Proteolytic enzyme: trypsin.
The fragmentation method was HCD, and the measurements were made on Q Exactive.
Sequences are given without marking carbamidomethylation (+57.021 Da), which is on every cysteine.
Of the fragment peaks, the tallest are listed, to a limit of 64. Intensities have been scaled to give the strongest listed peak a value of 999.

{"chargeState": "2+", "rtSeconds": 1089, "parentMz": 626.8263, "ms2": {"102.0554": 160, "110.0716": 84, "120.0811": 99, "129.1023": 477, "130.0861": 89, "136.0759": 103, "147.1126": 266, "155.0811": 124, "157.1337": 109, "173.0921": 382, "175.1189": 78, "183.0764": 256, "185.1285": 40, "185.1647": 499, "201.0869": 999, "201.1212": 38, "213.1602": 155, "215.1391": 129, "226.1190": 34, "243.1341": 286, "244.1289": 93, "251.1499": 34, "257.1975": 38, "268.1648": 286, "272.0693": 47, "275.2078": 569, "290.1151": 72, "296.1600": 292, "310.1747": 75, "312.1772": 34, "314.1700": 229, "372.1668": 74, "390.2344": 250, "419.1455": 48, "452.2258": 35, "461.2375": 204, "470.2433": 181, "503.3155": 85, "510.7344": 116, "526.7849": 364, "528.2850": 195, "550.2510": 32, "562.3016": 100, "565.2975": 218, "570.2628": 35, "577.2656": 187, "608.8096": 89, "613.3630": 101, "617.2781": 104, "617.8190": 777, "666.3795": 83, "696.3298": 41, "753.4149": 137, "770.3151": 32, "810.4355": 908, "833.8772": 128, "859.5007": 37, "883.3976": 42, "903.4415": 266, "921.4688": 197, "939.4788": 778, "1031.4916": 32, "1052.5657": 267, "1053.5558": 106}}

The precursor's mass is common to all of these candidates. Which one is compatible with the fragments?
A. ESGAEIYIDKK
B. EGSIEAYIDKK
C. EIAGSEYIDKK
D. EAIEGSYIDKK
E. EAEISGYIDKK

D (EAIEGSYIDKK). b and y ions matched in the spectrum: 6 for A, 6 for B, 10 for C, 14 for D and 10 for E.

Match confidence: near certain, 99%
Peak identities: 147.1126 [y1], 275.2078 [y2], 390.2344 [y3], 503.3155 [y4], 666.3795 [y5], 753.4149 [y6], 810.4355 [y7], 939.4788 [y8], 470.2433 [y8²⁺], 1052.5657 [y9], 526.7849 [y9²⁺], 562.3016 [y10²⁺], 201.0869 [b2], 314.1700 [b3], 129.1023 [y1-H2O], 130.0861 [y1-NH3], 257.1975 [y2-H2O], 921.4688 [y8-H2O], 461.2375 [y8-H2O²⁺], 183.0764 [b2-H2O], 296.1600 [b3-H2O], 102.0554 [a1], 173.0921 [a2], 617.8190 [p-H2O²⁺], 157.1337 [internal AI-CO], 185.1285 [internal AI], 215.1391 [internal IE-CO], 243.1341 [internal IE], 244.1289 [internal DK], 136.0759 [imm. Y]